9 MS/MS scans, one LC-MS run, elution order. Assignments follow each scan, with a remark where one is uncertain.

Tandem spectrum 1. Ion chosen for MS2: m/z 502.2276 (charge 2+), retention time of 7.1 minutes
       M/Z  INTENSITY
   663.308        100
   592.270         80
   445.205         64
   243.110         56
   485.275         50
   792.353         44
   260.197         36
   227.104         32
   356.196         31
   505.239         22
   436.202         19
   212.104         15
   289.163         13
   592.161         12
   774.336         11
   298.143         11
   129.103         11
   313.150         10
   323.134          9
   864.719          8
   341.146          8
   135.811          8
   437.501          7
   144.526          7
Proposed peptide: GGPEASSEGGR (prob. 99%)
Fragment matches: 212.104 [b3] | 227.104 [int. PE] | 289.163 [y3] | 298.143 [int. PEA] | 313.150 [a4] | 323.134 [b4-H2O] | 341.146 [b4] | 436.202 [y9-H2O++] | 445.205 [y9++] | 505.239 [y5] | 592.270 [y6] | 663.308 [y7] | 774.336 [y8-H2O] | 792.353 [y8]

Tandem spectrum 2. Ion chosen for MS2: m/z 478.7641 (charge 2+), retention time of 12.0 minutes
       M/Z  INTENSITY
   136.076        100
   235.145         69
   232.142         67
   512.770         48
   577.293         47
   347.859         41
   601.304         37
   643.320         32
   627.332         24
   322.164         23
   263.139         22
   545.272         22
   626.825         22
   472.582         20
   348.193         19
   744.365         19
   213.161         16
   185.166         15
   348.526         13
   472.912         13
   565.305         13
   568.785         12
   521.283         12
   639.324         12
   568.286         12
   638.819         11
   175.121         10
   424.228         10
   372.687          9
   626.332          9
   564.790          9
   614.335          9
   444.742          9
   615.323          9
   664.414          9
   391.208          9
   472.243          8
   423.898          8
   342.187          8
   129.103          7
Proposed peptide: VLTPQGEGR (prob. 95%)
Fragment matches: 175.121 [y1] | 185.166 [a2] | 213.161 [b2] | 232.142 [y2] | 322.164 [y6++] | 372.687 [y7++] | 643.320 [y6] | 744.365 [y7]

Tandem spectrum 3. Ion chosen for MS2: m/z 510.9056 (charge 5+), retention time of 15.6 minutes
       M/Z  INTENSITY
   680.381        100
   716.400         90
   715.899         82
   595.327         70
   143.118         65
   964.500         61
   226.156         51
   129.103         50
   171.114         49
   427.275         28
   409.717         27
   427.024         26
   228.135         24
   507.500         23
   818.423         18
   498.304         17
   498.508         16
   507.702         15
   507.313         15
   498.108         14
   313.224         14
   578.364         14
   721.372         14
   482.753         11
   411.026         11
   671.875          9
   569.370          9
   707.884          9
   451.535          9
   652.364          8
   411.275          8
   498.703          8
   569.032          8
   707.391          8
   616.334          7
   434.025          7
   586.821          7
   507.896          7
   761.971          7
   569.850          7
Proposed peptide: M[Oxidation]KIRPLGERVVVKPLPSEEKTK (prob. 60%)
Fragment matches: 129.103 [y1-H2O] | 409.717 [y7++] | 507.500 [parent-NH3^5] | 507.702 [parent-NH3^5 iso1] | 578.364 [b15+++] | 616.334 [y5-H2O] | 721.372 [y6] | 761.971 [b13++] | 818.423 [y7]

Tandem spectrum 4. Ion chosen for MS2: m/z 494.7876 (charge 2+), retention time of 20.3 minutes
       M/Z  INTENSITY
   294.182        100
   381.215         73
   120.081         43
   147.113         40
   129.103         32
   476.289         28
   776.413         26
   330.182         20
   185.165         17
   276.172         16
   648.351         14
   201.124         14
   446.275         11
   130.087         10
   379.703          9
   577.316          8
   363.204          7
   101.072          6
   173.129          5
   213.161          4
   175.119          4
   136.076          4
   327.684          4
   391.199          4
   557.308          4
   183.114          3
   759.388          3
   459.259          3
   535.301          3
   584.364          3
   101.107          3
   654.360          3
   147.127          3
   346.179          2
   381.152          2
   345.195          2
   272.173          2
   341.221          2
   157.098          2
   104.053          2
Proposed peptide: LVQAMGITR (prob. 99%)
Fragment matches: 101.072 [immonium Q] | 104.053 [immonium M] | 175.119 [y1] | 185.165 [a2] | 213.161 [b2] | 276.172 [y2] | 341.221 [b3] | 379.703 [y7-H2O++] | 446.275 [y4] | 577.316 [y5] | 648.351 [y6] | 759.388 [y7-NH3] | 776.413 [y7]

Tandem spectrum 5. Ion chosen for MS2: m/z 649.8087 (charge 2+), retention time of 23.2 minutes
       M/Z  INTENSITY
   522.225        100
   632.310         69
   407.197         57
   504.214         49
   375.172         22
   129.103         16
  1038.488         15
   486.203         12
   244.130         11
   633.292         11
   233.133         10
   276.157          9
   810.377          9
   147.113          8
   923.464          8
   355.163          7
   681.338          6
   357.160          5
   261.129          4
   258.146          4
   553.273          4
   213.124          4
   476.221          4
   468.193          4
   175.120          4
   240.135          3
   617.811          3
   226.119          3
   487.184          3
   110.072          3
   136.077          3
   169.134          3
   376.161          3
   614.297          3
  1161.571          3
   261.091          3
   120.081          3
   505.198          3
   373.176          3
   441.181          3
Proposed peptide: M[Oxidation]LNIEESAGYR (prob. 85%); M[Oxidation]LNEIESAGYR (prob. 5%)
These differ by one swap of neighbours.
Fragment matches under the best match: 136.077 [immonium Y] | 175.120 [y1] | 233.133 [a2] | 261.129 [b2] | 357.160 [b3-H2O] | 375.172 [b3] | 553.273 [y5] | 617.811 [parent-CH4SO++] | 1038.488 [y9]

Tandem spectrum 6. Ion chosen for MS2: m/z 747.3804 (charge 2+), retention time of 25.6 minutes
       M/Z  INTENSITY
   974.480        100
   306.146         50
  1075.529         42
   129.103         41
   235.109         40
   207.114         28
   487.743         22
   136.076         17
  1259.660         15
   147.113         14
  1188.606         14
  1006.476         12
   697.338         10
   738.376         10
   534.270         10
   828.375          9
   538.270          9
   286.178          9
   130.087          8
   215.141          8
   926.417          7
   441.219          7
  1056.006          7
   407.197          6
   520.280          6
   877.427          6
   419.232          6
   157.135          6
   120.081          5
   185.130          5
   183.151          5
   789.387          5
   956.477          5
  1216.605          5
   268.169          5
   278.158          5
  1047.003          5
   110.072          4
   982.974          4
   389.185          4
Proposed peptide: AYALTPEGHLYMK (prob. 99%)
Fragment matches: 110.072 [immonium H] | 129.103 [y1-H2O] | 130.087 [y1-NH3] | 136.076 [immonium Y] | 147.113 [y1] | 157.135 [int. AL-CO] | 185.130 [int. AL] | 207.114 [a2] | 215.141 [int. LT] | 235.109 [b2] | 268.169 [int. ALT-H2O] | 278.158 [y2] | 286.178 [int. ALT] | 306.146 [b3] | 419.232 [b4] | 441.219 [y3] | 487.743 [y8++] | 520.280 [b5] | 534.270 [int. PEGHL] | 538.270 [y9++] | 697.338 [int. PEGHLY] | 738.376 [parent-H2O++] | 877.427 [y7] | 956.477 [y8-H2O] | 974.480 [y8] | 1075.529 [y9] | 1188.606 [y10] | 1216.605 [b11] | 1259.660 [y11]

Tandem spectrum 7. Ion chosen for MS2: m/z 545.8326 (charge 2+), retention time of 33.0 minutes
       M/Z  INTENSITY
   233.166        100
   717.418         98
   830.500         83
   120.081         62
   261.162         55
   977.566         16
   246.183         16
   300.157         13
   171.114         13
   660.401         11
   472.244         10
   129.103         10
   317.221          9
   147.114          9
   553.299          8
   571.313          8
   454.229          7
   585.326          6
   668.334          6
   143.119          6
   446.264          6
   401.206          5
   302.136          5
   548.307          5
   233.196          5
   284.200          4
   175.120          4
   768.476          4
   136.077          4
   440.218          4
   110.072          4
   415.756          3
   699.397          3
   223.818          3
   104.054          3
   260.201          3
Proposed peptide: LFIGLTEAVK (prob. 99%)
Fragment matches: 120.081 [immonium F] | 129.103 [y1-H2O] | 143.119 [int. IG-CO] | 147.114 [y1] | 171.114 [int. IG] | 233.166 [a2] | 246.183 [y2] | 261.162 [b2] | 284.200 [int. IGL] | 300.157 [int. EAV] | 302.136 [int. TEA] | 317.221 [y3] | 401.206 [int. GLTE] | 415.756 [y8++] | 446.264 [y4] | 660.401 [y6] | 717.418 [y7] | 830.500 [y8] | 977.566 [y9]

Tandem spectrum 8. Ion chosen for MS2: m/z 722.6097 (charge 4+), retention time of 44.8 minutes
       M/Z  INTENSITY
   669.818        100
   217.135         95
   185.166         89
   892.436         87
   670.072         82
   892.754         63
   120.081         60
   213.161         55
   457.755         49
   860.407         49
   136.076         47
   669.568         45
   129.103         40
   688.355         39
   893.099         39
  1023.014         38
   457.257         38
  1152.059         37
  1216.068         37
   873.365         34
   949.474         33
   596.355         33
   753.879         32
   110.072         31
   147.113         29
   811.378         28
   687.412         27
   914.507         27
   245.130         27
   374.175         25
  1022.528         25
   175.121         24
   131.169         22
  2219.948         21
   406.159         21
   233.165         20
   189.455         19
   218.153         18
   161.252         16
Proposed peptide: VLPFEEEFLNYMHTSHPEVGEAIAK (prob. 90%)
Fragment matches: 110.072 [immonium H] | 120.081 [immonium F] | 129.103 [y1-H2O] | 136.076 [immonium Y] | 147.113 [y1] | 185.166 [a2] | 213.161 [b2] | 218.153 [y2] | 374.175 [int. PFE] | 457.257 [y9++] | 669.568 [y23++++] | 669.818 [y23++++ iso1] | 670.072 [y23++++ iso2] | 687.412 [y7] | 688.355 [y13++] | 753.879 [y14++] | 892.436 [y16++] | 1022.528 [y18++] | 1216.068 [y21++]

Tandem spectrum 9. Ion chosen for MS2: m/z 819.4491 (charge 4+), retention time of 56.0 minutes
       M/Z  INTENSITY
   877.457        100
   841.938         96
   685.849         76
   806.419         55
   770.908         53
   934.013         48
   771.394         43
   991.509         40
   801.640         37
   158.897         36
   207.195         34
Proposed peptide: KVALAESPLVTALDLAAAVAGAGAEVTGGNPRER (prob. 60%)
Fragment matches: 685.849 [y14++] | 770.908 [y16++] | 806.419 [y17++] | 841.938 [y18++] | 877.457 [y19++] | 991.509 [y21++]

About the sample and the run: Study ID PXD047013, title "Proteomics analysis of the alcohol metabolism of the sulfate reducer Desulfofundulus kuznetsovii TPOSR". Taxon: Desulfofundulus sp. TPOSR. Conditions of this sample: strain: TPOSR (DSM 110707); genome: GCF_011393055.1; material: cells; treatment: lactate (20 mM) as electron donor; time: mid-exponential phase. Digestion: trypsin. The peptide ions were fragmented by HCD; the mass spectrometer was Orbitrap Exploris 480.